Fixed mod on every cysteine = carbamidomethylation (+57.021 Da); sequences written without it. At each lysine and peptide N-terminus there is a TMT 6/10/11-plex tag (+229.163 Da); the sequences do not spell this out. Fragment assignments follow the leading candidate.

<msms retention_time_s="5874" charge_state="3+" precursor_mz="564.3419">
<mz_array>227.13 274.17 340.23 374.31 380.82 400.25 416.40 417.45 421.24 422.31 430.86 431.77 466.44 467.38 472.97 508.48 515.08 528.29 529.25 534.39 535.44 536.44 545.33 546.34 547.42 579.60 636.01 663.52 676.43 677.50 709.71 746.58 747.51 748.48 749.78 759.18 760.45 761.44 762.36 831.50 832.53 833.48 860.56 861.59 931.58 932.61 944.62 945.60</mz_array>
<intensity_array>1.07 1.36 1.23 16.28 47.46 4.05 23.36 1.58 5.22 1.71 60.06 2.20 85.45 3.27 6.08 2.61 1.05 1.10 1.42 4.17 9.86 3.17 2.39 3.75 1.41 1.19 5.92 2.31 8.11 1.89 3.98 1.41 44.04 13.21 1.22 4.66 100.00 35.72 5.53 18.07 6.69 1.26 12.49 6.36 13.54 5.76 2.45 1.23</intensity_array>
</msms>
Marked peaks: y3 421.24, y4 534.39, y5 663.52, y6 760.45, y6^2 380.82, y7 831.50, y7^2 416.40, y8 944.62, y8^2 472.97, y9^2 508.48, b2 400.25, b4 676.43, b5 747.51, b5^2 374.31, b6 860.56, b6^2 430.86, b7 931.58, b7^2 466.44, b10^2 636.01, b12^2 759.18, b3-18 545.33, a3 535.44, y3 13C 422.31, b4 13C 677.50, b5 13C 748.48, y6 13C 761.44, y7 13C 832.53, b6 13C 861.59, b7 13C 932.61, y8 13C 945.60
Ranking:
  LGYLAIAPELFVR - 99%
Chemical formula: C79[13C]4H132N17[15N]O19
Cleavages seen: 9 of 12
Protein: Carboxymethylenebutenolidase (Synpcc7942_0969, Q31PM0)
Position in protein: 91-103
Organism: Synechococcus elongatus
Precursor neutral mass: 1690.004 Da
Order not fixed by the main ion series: L1-G2, Y3-L4, F11-V12

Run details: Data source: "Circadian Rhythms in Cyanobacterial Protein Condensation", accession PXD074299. The sample derives from Synechococcus elongatus PCC 7942 = FACHB-805. The sample: strain: PCC 7942; time: dusk; extract: insoluble pellet fraction. Protease: trypsin. Acquired on Orbitrap Fusion Lumos with CID. MS2 resolution: low (0.5 m/z tolerance).